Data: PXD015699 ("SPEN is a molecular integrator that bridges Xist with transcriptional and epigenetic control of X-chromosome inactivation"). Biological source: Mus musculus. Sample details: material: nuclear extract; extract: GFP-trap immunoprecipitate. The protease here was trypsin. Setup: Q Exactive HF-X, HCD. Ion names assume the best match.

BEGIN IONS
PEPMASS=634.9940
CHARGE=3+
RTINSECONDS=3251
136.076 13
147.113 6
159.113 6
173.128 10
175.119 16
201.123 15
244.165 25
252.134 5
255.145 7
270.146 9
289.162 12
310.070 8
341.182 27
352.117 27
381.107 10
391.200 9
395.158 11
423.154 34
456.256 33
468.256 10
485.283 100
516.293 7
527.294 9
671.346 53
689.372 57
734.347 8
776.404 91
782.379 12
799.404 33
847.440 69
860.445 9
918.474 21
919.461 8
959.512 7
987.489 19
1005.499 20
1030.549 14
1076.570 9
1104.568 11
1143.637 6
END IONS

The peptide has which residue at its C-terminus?
Residue: arginine (R).

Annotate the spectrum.
671.346: y7, 456.256: y4, 799.404: y8, 918.474: b8, 1005.499: b9, 987.489: b9-H2O, 175.119: y1, 136.076: imm(Y), 782.379: y8-NH3, 1104.568: b10, 391.200: y8-H2O++, 1076.570: a10, 527.294: y5, 734.347: b6, 255.145: y2-NH3

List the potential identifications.
ADVERYIASVQGSAPSPR - almost certain

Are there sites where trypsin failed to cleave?
1 altogether: after R5.

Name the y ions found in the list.
y1, y4, y5, y7 and y8.

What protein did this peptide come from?
E3 SUMO-protein ligase RanBP2 (Ranbp2, Q9ERU9), residues 6 to 23.

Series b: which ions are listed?
b6, b8, b9 and b10.